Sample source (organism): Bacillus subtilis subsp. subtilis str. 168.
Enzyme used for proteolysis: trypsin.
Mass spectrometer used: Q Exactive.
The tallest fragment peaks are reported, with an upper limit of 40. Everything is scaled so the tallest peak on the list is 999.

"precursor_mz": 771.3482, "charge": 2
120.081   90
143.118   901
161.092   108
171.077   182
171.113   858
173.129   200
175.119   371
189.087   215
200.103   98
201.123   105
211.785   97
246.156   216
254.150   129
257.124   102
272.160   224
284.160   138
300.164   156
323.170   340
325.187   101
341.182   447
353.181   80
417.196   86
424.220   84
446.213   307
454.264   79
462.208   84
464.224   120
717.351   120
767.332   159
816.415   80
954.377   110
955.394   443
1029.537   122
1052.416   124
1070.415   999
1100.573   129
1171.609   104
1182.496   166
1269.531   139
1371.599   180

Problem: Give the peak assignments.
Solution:
- y1, 175.119
- y2, 246.156
- y3, 464.224
- y6, 767.332
- y8, 955.394
- y9, 1070.415
- b2, 171.113
- b3, 272.160
- y3-H2O, 446.213
- y9-H2O, 1052.416
- b3-H2O, 254.150
- b4-H2O, 341.182
- b5-H2O, 454.264
- a2, 143.118
- int. TS-CO, 161.092
- int. TS-H2O, 171.077
- int. VT-CO, 173.129
- int. TS, 189.087
- int. VT, 201.123
- int. TSID, 417.196

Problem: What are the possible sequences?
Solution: AVTSIDGMTSDW[+31.9898]AR
How sure: 0.90
Competing matches: -

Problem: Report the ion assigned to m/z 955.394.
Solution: m/z 955.394 is assigned as y8, that is, the last 8 residues (GMTSDWAR), charge 1+.

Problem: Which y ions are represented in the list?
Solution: y1, y2, y3, y6, y8 and y9.

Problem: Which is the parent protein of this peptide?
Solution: GMP synthase [glutamine-hydrolyzing] (guaA, P29727), residues 462 to 475.